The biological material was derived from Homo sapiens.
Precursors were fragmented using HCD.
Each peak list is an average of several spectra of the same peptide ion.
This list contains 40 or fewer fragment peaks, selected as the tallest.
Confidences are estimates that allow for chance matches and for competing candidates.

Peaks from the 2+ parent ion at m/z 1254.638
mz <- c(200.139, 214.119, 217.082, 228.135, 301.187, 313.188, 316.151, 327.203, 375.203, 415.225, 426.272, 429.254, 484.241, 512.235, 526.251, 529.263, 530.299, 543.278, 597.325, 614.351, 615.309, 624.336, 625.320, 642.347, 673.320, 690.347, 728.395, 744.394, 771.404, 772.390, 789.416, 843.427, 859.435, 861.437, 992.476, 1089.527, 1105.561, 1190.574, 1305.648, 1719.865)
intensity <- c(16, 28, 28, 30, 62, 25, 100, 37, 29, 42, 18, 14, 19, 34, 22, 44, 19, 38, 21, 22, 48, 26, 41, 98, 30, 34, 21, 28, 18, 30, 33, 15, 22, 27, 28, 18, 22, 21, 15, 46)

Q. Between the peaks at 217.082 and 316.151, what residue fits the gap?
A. The distance between the peaks is 99.069, which fits the residue mass of valine (V), 99.068.

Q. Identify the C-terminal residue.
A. Lysine, i.e. K.

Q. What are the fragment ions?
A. {"200.139": "int. NL-CO", "214.119": "int. VN", "217.082": "b2", "228.135": "int. NL", "301.187": "y3", "313.188": "int. VVN", "316.151": "b3", "327.203": "int. VNL", "375.203": "int. NLF", "426.272": "int. VVNL", "429.254": "int. LFPA", "512.235": "b5-NH3", "529.263": "b5", "530.299": "int. PATFL", "614.351": "a6", "615.309": "y6", "624.336": "b6-H2O", "625.320": "b6-NH3", "642.347": "b6", "728.395": "y7", "771.404": "b7-H2O", "772.390": "b7-NH3", "789.416": "b7", "859.435": "y8", "1089.527": "y10", "1190.574": "y11", "1719.865": "y16"}

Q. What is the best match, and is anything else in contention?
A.
- TDVVNLFPATFLTTEMIAENPGK (almost certain)

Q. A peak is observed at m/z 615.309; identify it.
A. m/z 615.309 represents y6, namely the last 6 residues (AENPGK), charge 1+.

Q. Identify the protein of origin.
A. Ferroxidase HEPHL1 (HEPHL1, Q6MZM0), residues 320 to 342.

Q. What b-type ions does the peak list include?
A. b2, b3, b5, b6 and b7.

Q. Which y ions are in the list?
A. y3, y6, y7, y8, y10, y11 and y16.